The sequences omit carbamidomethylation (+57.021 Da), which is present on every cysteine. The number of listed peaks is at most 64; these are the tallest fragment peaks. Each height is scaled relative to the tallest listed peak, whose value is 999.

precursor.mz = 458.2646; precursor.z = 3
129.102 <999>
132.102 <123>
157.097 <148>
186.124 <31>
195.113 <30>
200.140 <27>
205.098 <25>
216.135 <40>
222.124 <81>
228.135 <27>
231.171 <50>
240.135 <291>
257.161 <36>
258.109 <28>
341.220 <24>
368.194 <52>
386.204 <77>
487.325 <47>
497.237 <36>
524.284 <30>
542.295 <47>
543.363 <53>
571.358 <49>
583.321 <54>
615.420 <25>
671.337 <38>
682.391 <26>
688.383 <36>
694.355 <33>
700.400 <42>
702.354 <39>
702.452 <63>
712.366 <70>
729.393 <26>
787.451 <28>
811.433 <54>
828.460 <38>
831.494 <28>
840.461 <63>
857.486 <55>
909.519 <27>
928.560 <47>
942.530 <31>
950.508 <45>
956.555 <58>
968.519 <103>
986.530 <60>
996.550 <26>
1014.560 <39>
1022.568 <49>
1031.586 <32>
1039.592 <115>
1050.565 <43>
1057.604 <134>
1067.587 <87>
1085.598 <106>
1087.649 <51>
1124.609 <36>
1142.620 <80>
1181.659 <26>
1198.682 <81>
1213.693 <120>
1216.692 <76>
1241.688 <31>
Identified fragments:
mz,ion
132.102,y1 +L
231.171,y2 +V
487.325,y4 +KQ
615.420,y5 +K
702.452,y6 +S
831.494,y7 +E
1087.649,y9 +KQ
1216.692,y10 +E
157.097,b2 +GV
542.295,b5 +EKQ
671.337,b6 +E
1014.560,b9 +SKK
1142.620,b10 +Q
1241.688,b11 +V
341.220,y3-H2O
942.530,y8-NH3
1198.682,y10-H2O
524.284,b5-H2O
996.550,b9-H2O
1124.609,b10-H2O
129.102,a2
1213.693,a11
200.140,internal QV-CO
216.135,internal SK
228.135,internal QV
257.161,internal KQ
258.109,internal QE
368.194,internal EKQ-H2O
386.204,internal EKQ
Sequence: GVEKQESKKQVL
Confidence: 99%
Modified residues: none
Theoretical neutral mass: 1371.7722 Da
Mass error: -0.2 ppm
Bond coverage: 9 of 11
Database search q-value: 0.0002
Source protein: F-ATPase gamma subunit (CELE_Y69A2AR.18, Q95XJ0)
Residues: 86-97
Organism: Caenorhabditis elegans
Measured neutral mass: 1371.772 Da
Stretches of unproven order: G1-V2, K4-Q5

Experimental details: In terms of species, the sample is from Caenorhabditis elegans. Experimental condition: strain: syp-4::ha(ie29); gfp::cosa-1(meIs8); genotype: HA-tagged SYP-4, GFP-tagged COSA-1; material: meiotic nuclei from germline; time: young adult (48 hours after L1); medium: peptone-enriched nematode growth medium with E. coli OP50; treatment: bait: anti-HA antibody (SYP-4::HA); extract: anti-HA immunoprecipitation, in-gel digestion. Digestion: chymotrypsin.